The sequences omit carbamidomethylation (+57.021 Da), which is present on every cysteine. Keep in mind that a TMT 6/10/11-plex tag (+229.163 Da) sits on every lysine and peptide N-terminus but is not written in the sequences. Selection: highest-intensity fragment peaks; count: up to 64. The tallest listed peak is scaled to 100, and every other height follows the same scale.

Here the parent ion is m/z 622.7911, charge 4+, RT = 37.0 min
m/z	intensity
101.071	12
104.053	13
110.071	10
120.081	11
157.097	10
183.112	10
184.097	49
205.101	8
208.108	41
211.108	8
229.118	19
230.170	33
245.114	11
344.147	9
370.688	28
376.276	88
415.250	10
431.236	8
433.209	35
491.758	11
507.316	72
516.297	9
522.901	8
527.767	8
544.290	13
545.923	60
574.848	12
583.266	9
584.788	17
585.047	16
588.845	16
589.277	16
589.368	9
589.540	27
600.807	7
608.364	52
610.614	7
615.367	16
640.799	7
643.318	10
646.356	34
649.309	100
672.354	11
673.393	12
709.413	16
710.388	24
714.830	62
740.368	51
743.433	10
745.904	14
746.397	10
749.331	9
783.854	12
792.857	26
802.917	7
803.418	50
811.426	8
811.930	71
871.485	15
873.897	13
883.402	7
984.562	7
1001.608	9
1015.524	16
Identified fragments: 376.276 = y1+, 507.316 = y2+, 608.364 = y3+, 709.413 = y4+, 527.767 = b6++, 649.309 = b8++, 433.209 = b8+++, 714.830 = b9++, 640.799 = b8-NH3++, 792.857 = b11-H3PO4++, 101.071 = imm(Q), 104.053 = imm(M), 110.071 = imm(H), 230.170 = intact tag
Leading candidate: TWHERDQDMSS[+79.9663]PTTMK
Probability: 0.70
Other candidates: TWHERDQDMS[+79.9663]SPTTMK (confidence 0.30)
The peaks do not settle the modification site.
Precursor neutral mass: 2487.135 Da

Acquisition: The sample originates from Mus musculus. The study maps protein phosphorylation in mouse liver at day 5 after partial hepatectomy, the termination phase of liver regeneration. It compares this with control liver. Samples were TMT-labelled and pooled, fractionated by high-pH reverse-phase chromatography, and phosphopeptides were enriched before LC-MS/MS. Liver lysed in 8 M urea, reduced, alkylated and trypsin-digested. Peptides TMT-labelled and pooled, fractionated by high-pH reverse-phase HPLC into 12 fractions, IMAC phosphopeptide enrichment, then LC-MS/MS on a Q Exactive Plus. The digest was prepared with trypsin. Fragmentation was carried out by HCD, with Q Exactive Plus as the instrument.